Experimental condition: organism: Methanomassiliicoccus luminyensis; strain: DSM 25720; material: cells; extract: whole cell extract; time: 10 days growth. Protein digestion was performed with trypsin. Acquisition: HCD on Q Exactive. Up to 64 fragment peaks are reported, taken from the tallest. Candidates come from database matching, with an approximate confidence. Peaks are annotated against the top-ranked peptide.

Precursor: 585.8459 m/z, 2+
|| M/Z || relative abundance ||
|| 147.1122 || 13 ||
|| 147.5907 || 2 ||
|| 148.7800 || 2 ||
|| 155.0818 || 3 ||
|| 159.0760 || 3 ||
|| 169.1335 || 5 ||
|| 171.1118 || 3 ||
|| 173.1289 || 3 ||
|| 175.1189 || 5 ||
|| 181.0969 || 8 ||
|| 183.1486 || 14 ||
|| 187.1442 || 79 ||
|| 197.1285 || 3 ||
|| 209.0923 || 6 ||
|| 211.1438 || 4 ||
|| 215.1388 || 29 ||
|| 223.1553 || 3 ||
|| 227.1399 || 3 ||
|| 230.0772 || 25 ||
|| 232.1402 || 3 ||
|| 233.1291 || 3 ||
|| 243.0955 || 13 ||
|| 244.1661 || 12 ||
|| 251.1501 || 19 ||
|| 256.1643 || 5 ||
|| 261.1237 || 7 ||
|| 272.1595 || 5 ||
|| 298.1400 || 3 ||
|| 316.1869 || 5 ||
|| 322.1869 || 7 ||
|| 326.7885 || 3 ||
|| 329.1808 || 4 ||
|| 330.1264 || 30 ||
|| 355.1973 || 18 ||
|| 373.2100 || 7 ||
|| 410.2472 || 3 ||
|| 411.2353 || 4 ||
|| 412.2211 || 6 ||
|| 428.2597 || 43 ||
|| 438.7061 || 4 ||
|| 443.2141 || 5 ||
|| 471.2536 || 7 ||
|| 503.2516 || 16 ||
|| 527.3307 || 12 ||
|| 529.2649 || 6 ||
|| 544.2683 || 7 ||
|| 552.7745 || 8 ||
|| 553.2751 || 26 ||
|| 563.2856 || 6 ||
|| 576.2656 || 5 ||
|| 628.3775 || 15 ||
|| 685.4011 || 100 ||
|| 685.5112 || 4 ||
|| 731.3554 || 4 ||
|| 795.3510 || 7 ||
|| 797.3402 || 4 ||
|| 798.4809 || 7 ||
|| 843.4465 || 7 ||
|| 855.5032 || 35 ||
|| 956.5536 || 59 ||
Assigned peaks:
m/z 175.1189: y1
m/z 232.1402: y2
m/z 428.2597: y4
m/z 527.3307: y5
m/z 628.3775: y6
m/z 685.4011: y7
m/z 798.4809: y8
m/z 855.5032: y9
m/z 956.5536: y10
m/z 215.1388: b2
m/z 316.1869: b3
m/z 373.2100: b4
m/z 411.2353: y4-NH3
m/z 197.1285: b2-H2O
m/z 355.1973: b4-H2O
m/z 187.1442: a2
m/z 159.0760: int. TG
m/z 171.1118: int. GI
m/z 272.1595: int. ITG
m/z 329.1808: int. TGIG
ID: TITGIGTVPVGR
Probability: 0.99
Competing matches: nothing close
Calculated monoisotopic mass: 1169.6768 Da
Mass error: +0.4 ppm
Matched intensity: 58%
Bonds covered: 9 of 11
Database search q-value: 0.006
Order not fixed by the main ion series: T1-I2, P9-V10